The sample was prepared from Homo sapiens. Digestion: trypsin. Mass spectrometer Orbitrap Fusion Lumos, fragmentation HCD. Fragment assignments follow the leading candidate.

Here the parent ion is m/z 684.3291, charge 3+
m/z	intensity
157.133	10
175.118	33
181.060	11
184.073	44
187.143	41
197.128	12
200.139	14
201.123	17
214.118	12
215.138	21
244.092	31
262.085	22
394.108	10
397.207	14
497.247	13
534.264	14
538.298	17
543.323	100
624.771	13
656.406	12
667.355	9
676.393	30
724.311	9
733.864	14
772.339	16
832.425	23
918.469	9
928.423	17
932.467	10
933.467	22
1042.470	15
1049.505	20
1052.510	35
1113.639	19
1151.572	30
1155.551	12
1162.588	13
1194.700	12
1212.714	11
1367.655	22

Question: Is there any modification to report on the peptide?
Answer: Yes, this peptide carries oxidation on M2 and oxidation on M11.

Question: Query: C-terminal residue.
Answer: Arginine, symbol R.

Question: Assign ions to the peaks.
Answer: 175.118: y1+ | 543.323: y5+ | 656.406: y6+ | 918.469: y8+ | 1049.505: y9+ | 1162.588: y10+ | 262.085: b2+ | 624.771: b10++ | 394.108: MDM[+15.9949] internal

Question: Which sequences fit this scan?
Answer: NM[+15.9949]VDYHLIMDM[+15.9949]IPAISR, probability 0.99
Probable second peptide in the scan: GADLNLVDSLGYNALHYSK/3 at m/z 684.01, with 244.092: b3+ | 397.207: y3+ | 534.264: y4+ | 832.425: y7+ | 1052.510: y9+ | 1367.655: y12+